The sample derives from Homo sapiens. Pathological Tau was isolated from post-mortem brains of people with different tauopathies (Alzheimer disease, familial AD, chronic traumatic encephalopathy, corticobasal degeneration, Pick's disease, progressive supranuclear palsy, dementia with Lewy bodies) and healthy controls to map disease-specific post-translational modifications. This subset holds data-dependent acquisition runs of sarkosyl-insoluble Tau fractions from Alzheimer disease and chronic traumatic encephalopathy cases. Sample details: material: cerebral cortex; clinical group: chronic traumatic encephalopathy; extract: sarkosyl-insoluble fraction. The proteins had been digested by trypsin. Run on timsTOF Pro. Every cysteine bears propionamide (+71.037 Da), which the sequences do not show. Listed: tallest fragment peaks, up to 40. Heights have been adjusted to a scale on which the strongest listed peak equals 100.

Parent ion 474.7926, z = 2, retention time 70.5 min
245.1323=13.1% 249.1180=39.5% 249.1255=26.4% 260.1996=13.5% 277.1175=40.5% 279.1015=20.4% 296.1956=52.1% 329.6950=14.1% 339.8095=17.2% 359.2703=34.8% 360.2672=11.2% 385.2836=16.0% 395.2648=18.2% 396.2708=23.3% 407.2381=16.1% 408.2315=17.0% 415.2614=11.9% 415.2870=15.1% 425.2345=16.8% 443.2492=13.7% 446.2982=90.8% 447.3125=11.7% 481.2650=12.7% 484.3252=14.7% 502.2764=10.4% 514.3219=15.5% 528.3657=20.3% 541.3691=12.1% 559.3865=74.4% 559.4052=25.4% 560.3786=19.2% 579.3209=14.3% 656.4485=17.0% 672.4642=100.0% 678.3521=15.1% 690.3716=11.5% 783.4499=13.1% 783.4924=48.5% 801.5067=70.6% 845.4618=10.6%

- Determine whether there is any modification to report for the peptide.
  No, there is none to report.

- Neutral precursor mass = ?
  947.571 Da; that is (m/z − 1.00728) times 2.

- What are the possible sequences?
  FELISVIK (prob. 99%)

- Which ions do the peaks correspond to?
  - a2, 249.1255
- y2, 260.1996
- b2, 277.1175
- y3, 359.2703
- internal ELIS, 443.2492
- y4, 446.2982
- y5-H2O, 541.3691
- y5, 559.3865
- y6, 672.4642
- y7-H2O, 783.4924
- y7, 801.5067

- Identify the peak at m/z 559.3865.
  The signal at m/z 559.3865 corresponds to y5, namely the last 5 residues (ISVIK), charge 1+.

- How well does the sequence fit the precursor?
  Calculated m/z: 474.7919; error: +1.6 ppm.

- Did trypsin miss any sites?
  None present.

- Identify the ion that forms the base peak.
  m/z 672.4642 represents y6, namely the last 6 residues (LISVIK), charge 1+.